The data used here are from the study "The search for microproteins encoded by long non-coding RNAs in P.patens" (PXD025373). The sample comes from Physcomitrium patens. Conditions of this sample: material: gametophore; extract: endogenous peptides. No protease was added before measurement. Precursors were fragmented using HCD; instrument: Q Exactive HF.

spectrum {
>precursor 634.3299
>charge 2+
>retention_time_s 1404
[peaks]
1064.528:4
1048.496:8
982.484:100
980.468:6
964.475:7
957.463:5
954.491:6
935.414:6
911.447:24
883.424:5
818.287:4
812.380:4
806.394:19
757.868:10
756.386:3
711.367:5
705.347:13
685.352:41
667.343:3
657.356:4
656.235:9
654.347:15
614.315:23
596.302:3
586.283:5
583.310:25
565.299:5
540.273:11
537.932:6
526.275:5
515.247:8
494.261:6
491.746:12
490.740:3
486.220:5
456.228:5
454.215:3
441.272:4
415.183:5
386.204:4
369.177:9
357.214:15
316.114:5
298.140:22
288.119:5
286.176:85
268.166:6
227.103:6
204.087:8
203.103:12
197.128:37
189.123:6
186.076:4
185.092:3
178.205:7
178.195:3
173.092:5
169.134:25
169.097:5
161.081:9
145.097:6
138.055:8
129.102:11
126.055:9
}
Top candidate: AKDAEVAPEAPVA
ID confidence: 0.99
Elemental formula: C55H90N14O20
Monoisotopic mass: 1266.6456 Da
Precursor mass error: -0.3 ppm
Share of listed intensity explained: 70%
Bond coverage: 7 of 12
From protein: Uncharacterized protein (LOC112274277, A0A2K1IR35)
Order not fixed by the main ion series: A1-A4, P8-E9, V12-A13
Marked peaks: 169.097 -> int. AP, 169.134 -> int. PV-CO, 189.123 -> y2, 197.128 -> int. PV, 227.103 -> int. PE, 268.166 -> y3-H2O, 286.176 -> y3, 298.140 -> b3-NH3, 316.114 -> int. DAE, 357.214 -> y4, 369.177 -> b4-NH3, 386.204 -> b4, 415.183 -> int. DAEV, 456.228 -> b9^2, 491.746 -> b10^2, 494.261 -> int. PEAPV, 515.247 -> b5, 540.273 -> b11^2, 565.299 -> y6-H2O, 583.310 -> y6, 596.302 -> b6-H2O, 614.315 -> b6, 654.347 -> y7, 657.356 -> a7, 667.343 -> b7-H2O, 685.352 -> b7, 911.447 -> b9, 954.491 -> a10, 964.475 -> b10-H2O, 982.484 -> b10